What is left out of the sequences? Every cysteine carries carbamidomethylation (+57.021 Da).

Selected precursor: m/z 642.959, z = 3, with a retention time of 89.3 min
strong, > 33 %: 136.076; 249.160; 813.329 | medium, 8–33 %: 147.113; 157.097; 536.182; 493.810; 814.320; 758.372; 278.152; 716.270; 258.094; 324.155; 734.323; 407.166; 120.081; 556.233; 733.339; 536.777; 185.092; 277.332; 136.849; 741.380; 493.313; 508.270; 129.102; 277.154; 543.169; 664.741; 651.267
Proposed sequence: YISPPEALENPCYDMK (prob. 90%)
Species: Homo sapiens; Observed mass: 1925.855 Da
Peak assignments: immonium Y 136.076; a2 249.160; y6 813.329; y1 147.113; internal SP-28 157.097; internal PCYD 536.182; b7 758.372; y2 278.152; y5 716.270; internal PPE 324.155; y6^2+ 407.166; internal SP 185.092; y1-18 129.102; b2 277.154

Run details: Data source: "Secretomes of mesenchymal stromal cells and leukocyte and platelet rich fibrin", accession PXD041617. Source species: Homo sapiens. Sample details: material: L-PRF conditioned medium; extract: conditioned medium, 3 kDa ultrafiltration. Digestion of the proteins employed trypsin. Fragment spectra were generated by HCD and measured on LTQ Orbitrap Elite.